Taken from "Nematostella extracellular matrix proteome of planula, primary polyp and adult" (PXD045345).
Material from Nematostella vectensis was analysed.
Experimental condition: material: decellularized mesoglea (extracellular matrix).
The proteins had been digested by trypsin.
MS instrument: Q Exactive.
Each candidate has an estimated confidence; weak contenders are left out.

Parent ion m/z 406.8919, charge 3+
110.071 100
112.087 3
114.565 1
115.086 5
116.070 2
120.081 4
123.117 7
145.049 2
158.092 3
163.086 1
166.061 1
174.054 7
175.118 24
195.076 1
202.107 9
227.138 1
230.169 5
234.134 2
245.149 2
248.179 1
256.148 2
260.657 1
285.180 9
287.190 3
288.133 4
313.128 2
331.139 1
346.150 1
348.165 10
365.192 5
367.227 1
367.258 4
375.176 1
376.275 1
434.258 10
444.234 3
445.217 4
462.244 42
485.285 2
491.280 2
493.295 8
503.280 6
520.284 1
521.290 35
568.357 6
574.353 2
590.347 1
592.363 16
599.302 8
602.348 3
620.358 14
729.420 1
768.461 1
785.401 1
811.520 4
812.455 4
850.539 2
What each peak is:
y(1) +R	175.118
y(2) +W[Trp->Kynurenin]	365.192
y(3) +P	462.244
y(4) +H	599.302
y(6) +SV	785.401
b(1) +[TMT6plex]-G	287.190
b(2) +F	434.258
b(3) +S	521.290
b(4) +V	620.358
y(1)-NH3	158.092
y(2)-NH3	348.165
y(3)-H2O	444.234
y(3)-NH3	445.217
b(3)-H2O	503.280
b(4)-H2O	602.348
a(3)	493.295
a(4)	592.363
internal-PW[Trp->Kynurenin]	288.133
imm(H)	110.071
imm(R-NH3)	112.087
imm(F)	120.081
cleaved tag	230.169
Best match: [TMT6plex]-GFSVHPW[Trp->Kynurenin]R
Confidence: highly likely
PTMs: a TMT 6/10/11-plex tag on the N-terminus and oxidation to kynurenine on W7
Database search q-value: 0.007